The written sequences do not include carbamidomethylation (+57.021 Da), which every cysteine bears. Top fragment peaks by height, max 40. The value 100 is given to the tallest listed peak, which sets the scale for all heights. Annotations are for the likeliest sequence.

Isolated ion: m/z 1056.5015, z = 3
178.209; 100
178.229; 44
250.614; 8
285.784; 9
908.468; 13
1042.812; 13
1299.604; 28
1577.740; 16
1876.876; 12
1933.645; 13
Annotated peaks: 908.468 (y8); 1299.604 (y11); 1577.740 (y13); 1876.876 (y16)
Suggested sequence: FACAVVCIQK[GG]ADIFMFDEPSSYLDVK
Confidence: 0.60
Precursor neutral mass: 3166.483 Da

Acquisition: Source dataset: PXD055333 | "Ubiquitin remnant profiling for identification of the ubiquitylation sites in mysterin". Material from Homo sapiens was analysed. Recorded for this sample: strain: HEK293T; material: cells; genotype: mysterin wild type overexpression; extract: K-ε-GG ubiquitin remnant peptide enrichment. Proteins were cut into peptides with trypsin. Instrument = Orbitrap Fusion Lumos; fragmentation = HCD.